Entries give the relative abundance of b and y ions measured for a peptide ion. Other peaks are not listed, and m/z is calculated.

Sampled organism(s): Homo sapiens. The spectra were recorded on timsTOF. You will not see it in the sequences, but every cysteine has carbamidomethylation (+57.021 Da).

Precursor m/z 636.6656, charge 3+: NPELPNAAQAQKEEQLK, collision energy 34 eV
212.103 / 12% b(2)
260.197 / 23% y(2)
341.146 / 24% b(3)
454.230 / 12% b(4)
487.269 / 18% y(8)^2
517.298 / 12% y(4)
586.817 / 25% y(10)^2
622.336 / 18% y(11)^2
646.341 / 20% y(5)
665.325 / 28% b(6)
679.357 / 14% y(12)^2
727.884 / 100% y(13)^2
736.362 / 16% b(7)
760.871 / 23% b(14)^2
774.436 / 20% y(6)
784.426 / 38% y(14)^2
807.400 / 2% b(8)
848.947 / 16% y(15)^2
902.494 / 5% y(7)
935.458 / 13% b(9)
973.531 / 20% y(8)
1101.590 / 11% y(9)
1172.627 / 14% y(10)
1243.664 / 12% y(11)
1454.760 / 15% y(13)

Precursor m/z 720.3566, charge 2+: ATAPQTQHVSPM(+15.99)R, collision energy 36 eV
506.239 / 100% y(4)
742.366 / 99% y(6)
870.425 / 60% y(7)
934.474 / 76% b(9)
971.473 / 31% y(8)

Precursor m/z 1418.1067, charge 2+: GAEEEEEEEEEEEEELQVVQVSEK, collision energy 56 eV
276.155 / 74% y(2)
363.187 / 64% y(3)
516.194 / 100% b(5)
590.314 / 87% y(5)
689.383 / 66% y(6)
916.510 / 28% y(8)

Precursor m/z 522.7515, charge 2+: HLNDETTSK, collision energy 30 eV
365.193 / 32% b(3)
480.220 / 61% b(4)
609.263 / 98% b(5)
680.310 / 56% y(6)
710.310 / 100% b(6)
794.353 / 59% y(7)
811.358 / 33% b(7)
898.390 / 72% b(8)
907.437 / 26% y(8)

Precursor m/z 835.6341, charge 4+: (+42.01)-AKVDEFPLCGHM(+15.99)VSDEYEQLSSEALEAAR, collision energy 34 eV
317.193 / 33% y(3)
423.719 / 39% y(8)^2
446.236 / 31% y(4)
467.235 / 36% y(9)^2
559.320 / 48% y(5)
630.357 / 15% y(6)
722.323 / 69% b(12)^2
759.400 / 25% y(7)
846.432 / 62% y(8)
872.887 / 21% b(15)^2
899.411 / 34% y(16)^2
933.464 / 50% y(9)
937.408 / 37% b(16)^2
1018.940 / 100% b(17)^2
1046.548 / 45% y(10)
1083.461 / 47% b(18)^2
1147.491 / 30% b(19)^2

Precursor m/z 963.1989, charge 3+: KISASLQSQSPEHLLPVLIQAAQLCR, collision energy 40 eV
408.235 / 19% b(8)^2
448.234 / 13% y(3)
487.287 / 29% b(5)
634.861 / 38% y(11)^2
647.329 / 31% y(5)
697.357 / 27% b(13)^2
718.366 / 35% y(6)
728.430 / 31% b(7)
753.899 / 62% b(14)^2
810.441 / 33% b(15)^2
846.425 / 36% y(7)
908.502 / 37% b(17)^2
959.509 / 51% y(8)
965.044 / 33% b(18)^2
1021.586 / 25% b(19)^2
1037.067 / 55% y(18)^2
1072.593 / 45% y(9)
1080.583 / 32% y(19)^2
1121.134 / 100% b(21)^2
1144.613 / 16% y(20)^2
1244.671 / 28% y(22)^2
1256.648 / 28% b(12)
1268.714 / 49% y(11)
1277.224 / 36% b(24)^2
1381.798 / 31% y(12)

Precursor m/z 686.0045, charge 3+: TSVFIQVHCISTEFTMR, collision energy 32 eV
288.155 / 67% b(3)
548.308 / 57% b(5)
554.276 / 63% y(4)
641.289 / 88% y(10)^2
690.824 / 47% y(11)^2
754.853 / 50% y(12)^2
775.435 / 22% b(7)
784.366 / 41% y(6)
811.395 / 41% y(13)^2
871.398 / 75% y(7)
884.929 / 66% y(14)^2
934.463 / 38% y(15)^2
977.979 / 100% y(16)^2
984.482 / 15% y(8)
1072.524 / 43% b(9)
1144.513 / 97% y(9)
1281.571 / 14% y(10)

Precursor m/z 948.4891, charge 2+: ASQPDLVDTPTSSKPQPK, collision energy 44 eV
469.277 / 30% y(4)
499.215 / 69% b(5)
597.372 / 48% y(5)
612.299 / 47% b(6)
684.404 / 62% y(6)
711.367 / 38% b(7)
771.436 / 33% y(7)
826.394 / 16% b(8)
872.484 / 50% y(8)
969.536 / 27% y(9)
1070.584 / 23% y(10)
1185.611 / 100% y(11)
1284.679 / 8% y(12)
1609.843 / 20% y(15)

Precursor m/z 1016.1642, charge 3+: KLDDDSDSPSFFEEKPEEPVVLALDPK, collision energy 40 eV
244.166 / 68% y(2)
357.213 / 74% b(3)
359.193 / 55% y(3)
472.240 / 36% b(4)
472.277 / 65% y(4)
487.209 / 96% b(9)^2
587.267 / 91% b(5)
789.326 / 46% b(7)
846.956 / 70% y(15)^2
919.410 / 100% b(16)^2
951.587 / 30% y(9)
973.411 / 88% b(9)
1048.453 / 58% b(18)^2
1207.511 / 8% b(11)
1230.613 / 8% y(22)^2
1252.589 / 9% b(22)^2
1306.725 / 50% y(12)
1403.153 / 19% y(25)^2
1483.622 / 38% b(13)
1612.665 / 38% b(14)